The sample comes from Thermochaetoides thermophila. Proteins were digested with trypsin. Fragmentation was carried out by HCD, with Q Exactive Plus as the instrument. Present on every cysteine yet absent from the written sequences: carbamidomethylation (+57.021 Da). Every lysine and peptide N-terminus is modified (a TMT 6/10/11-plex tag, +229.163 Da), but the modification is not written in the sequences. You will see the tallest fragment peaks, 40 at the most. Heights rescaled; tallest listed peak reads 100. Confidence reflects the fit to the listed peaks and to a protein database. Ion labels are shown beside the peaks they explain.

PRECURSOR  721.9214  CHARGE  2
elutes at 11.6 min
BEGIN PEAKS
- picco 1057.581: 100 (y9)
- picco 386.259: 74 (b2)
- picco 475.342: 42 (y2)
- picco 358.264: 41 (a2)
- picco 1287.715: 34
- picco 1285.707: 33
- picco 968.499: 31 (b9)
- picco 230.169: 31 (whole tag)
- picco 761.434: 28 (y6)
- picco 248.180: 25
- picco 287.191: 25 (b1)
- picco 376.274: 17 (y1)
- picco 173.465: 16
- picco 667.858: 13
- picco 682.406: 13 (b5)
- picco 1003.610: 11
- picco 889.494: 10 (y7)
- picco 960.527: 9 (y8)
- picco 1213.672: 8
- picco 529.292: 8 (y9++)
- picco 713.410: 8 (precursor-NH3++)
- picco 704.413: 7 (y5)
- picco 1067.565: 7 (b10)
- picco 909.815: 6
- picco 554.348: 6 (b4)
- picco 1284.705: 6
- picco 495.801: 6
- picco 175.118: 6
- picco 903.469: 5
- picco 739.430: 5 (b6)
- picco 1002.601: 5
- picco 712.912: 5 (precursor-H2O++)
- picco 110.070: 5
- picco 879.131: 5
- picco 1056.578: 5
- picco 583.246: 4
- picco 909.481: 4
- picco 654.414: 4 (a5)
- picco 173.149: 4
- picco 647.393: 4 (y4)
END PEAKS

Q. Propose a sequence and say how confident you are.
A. GVPAQGGGDVK (confidence 0.99)

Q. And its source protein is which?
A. Mitochondrial protein (CTHT_0016250, G0S276, Chaetomium thermophilum), residues 544 to 554.

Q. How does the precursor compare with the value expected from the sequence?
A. The m/z should be 721.9220 in theory, so the error is -0.8 ppm.

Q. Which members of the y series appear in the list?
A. y1, y2, y4, y5, y6, y7, y8 and y9.

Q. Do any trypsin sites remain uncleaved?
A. No, none.